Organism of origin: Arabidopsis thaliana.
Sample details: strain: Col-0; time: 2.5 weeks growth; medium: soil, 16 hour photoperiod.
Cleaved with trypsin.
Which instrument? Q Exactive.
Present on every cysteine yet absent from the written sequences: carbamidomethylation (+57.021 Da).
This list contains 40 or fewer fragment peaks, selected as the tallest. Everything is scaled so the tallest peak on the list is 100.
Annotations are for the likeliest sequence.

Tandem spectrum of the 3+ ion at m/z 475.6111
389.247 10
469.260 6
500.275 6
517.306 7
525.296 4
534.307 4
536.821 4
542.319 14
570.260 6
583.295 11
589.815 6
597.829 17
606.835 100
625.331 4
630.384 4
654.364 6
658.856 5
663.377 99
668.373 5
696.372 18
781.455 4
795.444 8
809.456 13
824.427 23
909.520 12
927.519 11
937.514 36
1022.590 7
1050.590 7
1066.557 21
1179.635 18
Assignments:
y3+ +LEK 389.247
y4+ +Q 517.306
y5+ +I 630.384
y8+ +PEA 927.519
y9++ +R 542.319
y10++ +E 606.835
y11++ +I 663.377
b7+ 795.444
y4-NH3+ 500.275
y8-H2O+ 909.520
y10-H2O++ 597.829
y11-H2O++ 654.364
Top candidate: VIERPEAIQLEK [99%]
Molecular formula: C63H109N17O20; Calculated monoisotopic mass: 1423.8035 Da; Mass error: +5.6 ppm; Explained intensity: 59%; Bond coverage: 7 of 11; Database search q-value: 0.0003; Measured neutral mass: 1423.811 Da